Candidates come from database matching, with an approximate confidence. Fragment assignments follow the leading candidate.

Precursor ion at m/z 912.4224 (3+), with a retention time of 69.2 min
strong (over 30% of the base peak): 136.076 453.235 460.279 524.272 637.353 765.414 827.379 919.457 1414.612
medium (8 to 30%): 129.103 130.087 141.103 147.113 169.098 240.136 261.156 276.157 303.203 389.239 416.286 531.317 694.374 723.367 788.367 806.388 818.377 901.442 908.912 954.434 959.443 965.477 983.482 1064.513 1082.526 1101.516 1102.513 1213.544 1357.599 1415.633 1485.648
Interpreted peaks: 136.076 [imm Y], 765.414 [y7], 919.457 [b10], 827.379 [y16 2+], 1414.612 [y13], 1082.526 [b11], 147.113 [y1], 240.136 [int PAA], 303.203 [y3], 169.098 [int PA], 416.286 [y4], 901.442 [b10-H2O], 694.374 [y6], 1064.513 [b11-H2O], 1485.648 [y14], 129.103 [y1-H2O], 818.377 [y16-H2O 2+], 788.367 [b9-H2O], 983.482 [y8], 531.317 [y5], 965.477 [y8-H2O], 1357.599 [y12], 908.912 [y17 2+], 1213.544 [y10], 130.087 [y1-NH3], 141.103 [int PA-CO]
Proposed sequence: YTSGPGAATIYPAAGGSDDW(diox)AYDLGVK
ID confidence: fairly confident, 90%
Mods: dioxidation on W20 | Formula: C122H175N29O43 | Calculated monoisotopic mass: 2734.2399 Da | Precursor mass error: +2.0 ppm | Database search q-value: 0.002 | Species: Danio rerio | Measured neutral mass: 2734.245 Da | Order not shown by the fragments: Y1-I10, P12-A13, G16-S17, G25-V26

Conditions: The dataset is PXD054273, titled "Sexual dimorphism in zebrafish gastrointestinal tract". This one is from Danio rerio. Recorded for this sample: material: gastrointestinal tract. The proteins underwent trypsin digestion. Instrument = Q Exactive HF; fragmentation = HCD.